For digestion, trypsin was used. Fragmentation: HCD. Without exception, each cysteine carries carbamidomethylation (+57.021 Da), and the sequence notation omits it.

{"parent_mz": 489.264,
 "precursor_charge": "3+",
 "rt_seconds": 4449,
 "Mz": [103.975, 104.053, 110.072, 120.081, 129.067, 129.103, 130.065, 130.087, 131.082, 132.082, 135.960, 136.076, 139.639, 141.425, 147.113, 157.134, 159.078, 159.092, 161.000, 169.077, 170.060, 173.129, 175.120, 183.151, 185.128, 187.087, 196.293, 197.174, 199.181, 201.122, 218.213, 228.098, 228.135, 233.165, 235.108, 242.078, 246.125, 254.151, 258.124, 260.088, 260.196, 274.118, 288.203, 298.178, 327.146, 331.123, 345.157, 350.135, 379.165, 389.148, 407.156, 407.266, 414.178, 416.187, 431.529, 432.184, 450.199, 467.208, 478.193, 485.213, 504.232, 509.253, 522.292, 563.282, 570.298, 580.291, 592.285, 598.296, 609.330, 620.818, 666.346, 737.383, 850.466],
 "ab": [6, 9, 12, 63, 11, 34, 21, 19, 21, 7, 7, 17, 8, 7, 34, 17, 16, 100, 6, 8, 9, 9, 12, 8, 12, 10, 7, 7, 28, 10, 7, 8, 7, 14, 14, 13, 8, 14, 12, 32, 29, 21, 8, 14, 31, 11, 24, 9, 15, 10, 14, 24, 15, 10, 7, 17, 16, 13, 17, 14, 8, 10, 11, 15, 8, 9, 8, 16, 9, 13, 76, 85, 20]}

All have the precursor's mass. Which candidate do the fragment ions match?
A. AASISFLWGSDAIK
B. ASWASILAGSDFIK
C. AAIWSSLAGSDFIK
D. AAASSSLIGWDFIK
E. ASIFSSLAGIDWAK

Answer B: ASWASILAGSDFIK. Number of matched b and y ions: 2 for A, 10 for B, 8 for C, 4 for D and 2 for E.

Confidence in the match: 99%
Fragment assignments: Imm-W at 159.092 | y7 at 737.383 | y6 at 666.346 | Imm-F at 120.081 | y1 at 147.113 | y1-H2O at 129.103 | internal GSD at 260.088 | b3-H2O at 327.146 | y2 at 260.196 | b3 at 345.157 | y3 at 407.266 | a2 at 131.082 | internal SW at 274.118 | y8 at 850.466 | y1-NH3 at 130.087 | internal LA-CO at 157.134 | b6-H2O at 598.296 | b2 at 159.078 | b5-H2O at 485.213 | internal GSDF at 407.156 | internal GSD-H2O at 242.078 | internal LA at 185.128 | internal WA at 258.124 | internal AGSD at 331.123 | internal AG at 129.067 | y4 at 522.292 | internal SI at 201.122 | y5 at 609.330 | internal SI-CO at 173.129 | internal SDF at 350.135 | internal SW-CO at 246.125